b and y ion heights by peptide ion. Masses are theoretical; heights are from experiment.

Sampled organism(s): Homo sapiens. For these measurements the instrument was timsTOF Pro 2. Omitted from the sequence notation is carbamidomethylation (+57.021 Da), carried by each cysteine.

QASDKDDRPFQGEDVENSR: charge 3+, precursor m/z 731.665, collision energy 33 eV
402.162 59 b4
505.237 77 y4
645.284 63 b6
760.311 100 b7
774.856 5 y13 2+
832.369 65 y14 2+
896.416 50 y15 2+
909.400 66 b16 2+
916.412 38 b8
953.930 34 y16 2+
997.446 49 y17 2+

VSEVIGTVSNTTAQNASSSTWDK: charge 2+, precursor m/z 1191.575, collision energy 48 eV
262.140 63 y2
316.150 90 b3
528.303 100 b5
785.440 81 b8
1087.563 51 b11

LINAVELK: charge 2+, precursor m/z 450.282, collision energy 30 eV
260.197 17 y2
389.239 27 y3
412.255 15 b4
488.308 22 y4
511.324 19 b5
559.345 20 y5
673.388 100 y6
786.472 16 y7

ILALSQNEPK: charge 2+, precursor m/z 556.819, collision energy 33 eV
227.175 41 b2
244.166 29 y2
298.213 15 b3
411.297 32 b4
487.251 24 y4
615.310 45 y5
702.342 47 y6
815.426 26 y7
886.463 100 y8
999.547 36 y9

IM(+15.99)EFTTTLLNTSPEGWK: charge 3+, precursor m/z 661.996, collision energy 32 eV
390.214 73 y3
537.238 15 b4
616.309 80 y5
638.285 72 b5
703.341 100 y6
804.389 62 y7
840.381 43 b7
918.432 65 y8
953.465 58 b8
1031.516 30 y9
1066.549 37 b9